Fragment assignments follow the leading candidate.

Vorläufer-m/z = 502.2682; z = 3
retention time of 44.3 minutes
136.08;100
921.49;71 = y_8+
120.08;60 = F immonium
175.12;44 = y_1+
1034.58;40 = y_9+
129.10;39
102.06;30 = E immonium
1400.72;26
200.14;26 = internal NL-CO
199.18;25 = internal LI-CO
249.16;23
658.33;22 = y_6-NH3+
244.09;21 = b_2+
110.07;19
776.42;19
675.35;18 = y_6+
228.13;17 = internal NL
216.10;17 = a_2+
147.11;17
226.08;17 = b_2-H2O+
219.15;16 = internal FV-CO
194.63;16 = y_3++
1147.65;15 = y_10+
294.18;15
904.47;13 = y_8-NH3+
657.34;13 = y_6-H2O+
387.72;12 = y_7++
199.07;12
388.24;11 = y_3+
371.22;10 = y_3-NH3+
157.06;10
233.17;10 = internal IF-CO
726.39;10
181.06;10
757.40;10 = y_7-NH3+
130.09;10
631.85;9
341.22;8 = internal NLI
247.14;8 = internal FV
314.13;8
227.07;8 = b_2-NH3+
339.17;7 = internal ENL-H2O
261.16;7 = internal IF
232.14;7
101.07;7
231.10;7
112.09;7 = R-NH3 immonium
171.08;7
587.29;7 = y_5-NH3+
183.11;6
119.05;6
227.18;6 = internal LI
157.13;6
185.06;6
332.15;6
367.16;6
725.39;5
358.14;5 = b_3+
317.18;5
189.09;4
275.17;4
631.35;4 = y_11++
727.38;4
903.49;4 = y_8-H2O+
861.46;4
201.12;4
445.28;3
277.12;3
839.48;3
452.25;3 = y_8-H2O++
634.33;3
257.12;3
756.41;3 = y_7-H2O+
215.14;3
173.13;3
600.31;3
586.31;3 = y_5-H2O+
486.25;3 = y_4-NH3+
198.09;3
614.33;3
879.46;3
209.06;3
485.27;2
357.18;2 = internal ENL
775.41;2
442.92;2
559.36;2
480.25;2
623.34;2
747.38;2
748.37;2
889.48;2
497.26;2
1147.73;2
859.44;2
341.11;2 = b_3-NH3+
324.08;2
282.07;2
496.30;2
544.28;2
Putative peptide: NENLIFVATDGRR
Estimated confidence: 0.99
Lower-ranked matches: none found
Monoisotopic mass: 1503.7794 Da; Error: +2.2 ppm; Matched intensity: 56%; Protein: Beta sliding clamp (dnaN, A0A0B7GV75); Location: 164-176; Neutral mass: 1503.783 Da; Order taken from the database: N1-E2, A8-D10, G11-R12

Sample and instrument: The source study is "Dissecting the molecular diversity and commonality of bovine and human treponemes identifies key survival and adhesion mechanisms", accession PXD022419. Experimental condition: material: cell pellet. Proteolytic enzyme: trypsin. Data acquired on Q Exactive.